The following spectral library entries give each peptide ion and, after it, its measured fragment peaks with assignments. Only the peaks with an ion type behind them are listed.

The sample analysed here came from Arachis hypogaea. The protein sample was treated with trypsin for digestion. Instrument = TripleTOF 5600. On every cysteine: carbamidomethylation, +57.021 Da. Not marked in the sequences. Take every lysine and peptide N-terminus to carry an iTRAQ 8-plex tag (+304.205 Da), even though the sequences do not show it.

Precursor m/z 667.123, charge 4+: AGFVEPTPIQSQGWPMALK
451.322;999 [y1]
376.249;485 [b1]
580.343;452 [b3]
159.092;441 [immonium W]
679.409;383 [b4]
808.463;351 [b5]
433.273;333 [b2]
863.533;279 [y5]
305.211;241 [intact tag]
564.402;204 [y2]
552.340;181 [a3]
635.435;170 [y3]
766.475;159 [y4]
651.414;120 [a4]
Est. probability: 0.99

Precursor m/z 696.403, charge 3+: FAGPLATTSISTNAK
451.320;999 [y1]
580.346;585 [b3]
790.480;418 [b5]
305.214;405 [intact tag]
523.315;364 [b2]
452.275;361 [b1]
861.506;290 [b6]
522.351;261 [y2]
762.475;223 [a5]
824.489;202 [y5]
720.420;175 [y4-NH3]
962.551;139 [b7]
424.278;133 [a1]
944.552;126 [b7-H2O]
Est. probability: 0.99

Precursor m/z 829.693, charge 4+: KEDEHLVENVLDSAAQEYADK
136.076;999 [immonium Y]
1702.909;842 [b9]
451.316;733 [y1]
1247.683;676 [b5]
637.381;659 [y3]
566.338;559 [y2]
1801.991;526 [b10]
1360.766;522 [b6]
800.434;452 [y4]
981.574;336 [b3]
1110.611;315 [b4]
110.071;284 [immonium H]
1459.815;272 [b7]
2099.108;235 [b13-H2O]
1332.764;215 [a6]
620.348;209 [y3-NH3]
730.432;171 [b7²⁺]
1588.883;168 [b8]
258.107;150 [internal QE]
929.476;147 [y5]
677.365;140 [b12³⁺]
343.161;129 [internal VEN]
Est. probability: 0.99